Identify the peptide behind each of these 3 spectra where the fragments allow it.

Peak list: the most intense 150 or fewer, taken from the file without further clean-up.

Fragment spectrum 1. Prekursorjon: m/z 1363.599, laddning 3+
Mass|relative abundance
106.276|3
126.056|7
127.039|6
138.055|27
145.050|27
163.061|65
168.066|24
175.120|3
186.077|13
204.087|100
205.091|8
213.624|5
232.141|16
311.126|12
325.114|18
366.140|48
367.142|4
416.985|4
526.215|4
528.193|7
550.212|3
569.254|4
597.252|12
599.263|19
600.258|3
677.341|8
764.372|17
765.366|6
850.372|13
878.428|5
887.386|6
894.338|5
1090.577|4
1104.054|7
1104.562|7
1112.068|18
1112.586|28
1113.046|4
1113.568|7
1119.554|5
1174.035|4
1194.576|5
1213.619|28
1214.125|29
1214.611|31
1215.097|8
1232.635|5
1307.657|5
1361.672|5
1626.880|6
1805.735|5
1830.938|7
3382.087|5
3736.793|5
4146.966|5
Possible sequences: {"AFAC[Carbamidomethyl]FPALQLLN[Glycan:HexNAc2Hex9]LSC[Carbamidomethyl]TALGR isolated at M+1": "90%"}
Molecular formula: C169H275N29O82S2 | Theoretical neutral mass: 4086.7682 Da | Intensity explained: 53% | Order not fixed by the main ion series: A1-F5, P6-L8, Q9-L10, N12-L13, C15-L18
Ions assigned: 175.120 y1, 232.141 y2, 677.341 y6, 764.372 y7, 1626.880 y15, 597.252 b5, 878.428 b8, 1119.554 b10, 1232.635 b11, 569.254 a5, 138.055 oxonium HexNAc fragment, 168.066 oxonium HexNAc-2H2O, 186.077 oxonium HexNAc-H2O, 204.087 oxonium HexNAc, 366.140 oxonium HexHexNAc, 528.193 oxonium Hex2HexNAc, 1112.068 Y0++, 1213.619 Y1++, 526.215 internal FAC[Carbamidomethyl]F, 205.091 oxonium HexNAc M+1, 367.142 oxonium HexHexNAc M+1, 1214.125 Y1++ M+1

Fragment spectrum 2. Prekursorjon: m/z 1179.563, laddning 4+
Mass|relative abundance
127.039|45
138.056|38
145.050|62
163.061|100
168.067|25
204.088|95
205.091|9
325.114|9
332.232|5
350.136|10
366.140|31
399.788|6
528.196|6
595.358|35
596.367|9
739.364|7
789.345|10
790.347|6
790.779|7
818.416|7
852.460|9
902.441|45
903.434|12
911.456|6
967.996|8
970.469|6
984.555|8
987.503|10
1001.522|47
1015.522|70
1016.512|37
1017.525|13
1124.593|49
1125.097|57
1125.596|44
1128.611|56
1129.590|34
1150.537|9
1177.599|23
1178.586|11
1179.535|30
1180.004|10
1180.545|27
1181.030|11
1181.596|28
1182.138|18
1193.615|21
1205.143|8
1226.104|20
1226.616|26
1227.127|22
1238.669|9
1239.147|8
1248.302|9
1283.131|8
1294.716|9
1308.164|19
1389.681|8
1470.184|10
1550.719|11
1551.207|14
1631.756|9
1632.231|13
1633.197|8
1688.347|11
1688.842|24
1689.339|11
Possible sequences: no reliable match

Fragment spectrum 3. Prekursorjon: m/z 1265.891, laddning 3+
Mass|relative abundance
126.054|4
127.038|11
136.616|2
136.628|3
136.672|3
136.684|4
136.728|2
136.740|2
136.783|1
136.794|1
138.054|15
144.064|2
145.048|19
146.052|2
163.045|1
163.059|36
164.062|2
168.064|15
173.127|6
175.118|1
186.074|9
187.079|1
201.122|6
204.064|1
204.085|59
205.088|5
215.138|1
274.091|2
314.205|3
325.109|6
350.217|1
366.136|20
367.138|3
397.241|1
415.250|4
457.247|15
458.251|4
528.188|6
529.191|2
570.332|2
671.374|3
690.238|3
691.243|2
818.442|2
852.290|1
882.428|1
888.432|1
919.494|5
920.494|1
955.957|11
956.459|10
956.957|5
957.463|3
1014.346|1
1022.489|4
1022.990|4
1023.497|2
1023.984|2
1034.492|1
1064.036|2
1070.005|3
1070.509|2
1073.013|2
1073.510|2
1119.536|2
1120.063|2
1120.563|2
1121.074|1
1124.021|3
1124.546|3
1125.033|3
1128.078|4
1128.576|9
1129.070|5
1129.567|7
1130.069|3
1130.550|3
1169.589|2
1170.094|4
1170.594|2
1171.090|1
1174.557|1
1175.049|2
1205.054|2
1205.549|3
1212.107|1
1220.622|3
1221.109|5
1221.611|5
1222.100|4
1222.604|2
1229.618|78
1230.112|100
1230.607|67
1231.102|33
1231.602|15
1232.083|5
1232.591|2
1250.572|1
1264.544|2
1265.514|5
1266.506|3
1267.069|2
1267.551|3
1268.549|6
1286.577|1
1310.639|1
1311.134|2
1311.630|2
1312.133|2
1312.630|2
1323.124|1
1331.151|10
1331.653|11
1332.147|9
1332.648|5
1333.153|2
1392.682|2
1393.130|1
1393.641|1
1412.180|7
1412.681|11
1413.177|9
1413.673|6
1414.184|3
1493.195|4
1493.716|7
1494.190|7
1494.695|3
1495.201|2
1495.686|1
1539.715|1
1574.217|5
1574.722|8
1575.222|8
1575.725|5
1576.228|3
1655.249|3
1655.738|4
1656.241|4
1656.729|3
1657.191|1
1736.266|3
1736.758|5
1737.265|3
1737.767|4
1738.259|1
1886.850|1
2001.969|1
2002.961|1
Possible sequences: {"TVLTPATNHM[Oxidation]GNVTFTIPANR, glycosylated (about 1525 Da of glycan, composition uncertain)": "90%"}
Ions assigned: 175.118 y1, 457.247 y4, 570.332 y5, 671.374 y6, 818.442 y7, 919.494 y8, 201.122 b2, 314.205 b3, 415.250 b4, 397.241 b4-H2O, 173.127 a2, 138.054 oxonium HexNAc fragment, 144.064 oxonium HexNAc fragment, 168.064 oxonium HexNAc-2H2O, 186.074 oxonium HexNAc-H2O, 204.085 oxonium HexNAc, 366.136 oxonium HexHexNAc, 528.188 oxonium Hex2HexNAc, 1310.639 Y1+Fuc++, 1412.180 Y2+Fuc++, 187.079 oxonium HexNAc-H2O M+1, 205.088 oxonium HexNAc M+1, 367.138 oxonium HexHexNAc M+1, 458.251 y4 M+1, 529.191 oxonium Hex2HexNAc M+1, 920.494 y8 M+1, 1311.134 Y1+Fuc++ M+1, 1311.630 Y1+Fuc++ M+2, 1312.133 Y1+Fuc++ M+3, 1412.681 Y2+Fuc++ M+1, 1413.177 Y2+Fuc++ M+2, 1413.673 Y2+Fuc++ M+3

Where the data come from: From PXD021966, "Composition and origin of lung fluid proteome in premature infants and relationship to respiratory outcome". Sample source (organism): Homo sapiens. Digestion of the proteins employed trypsin. Acquired on Q Exactive with HCD.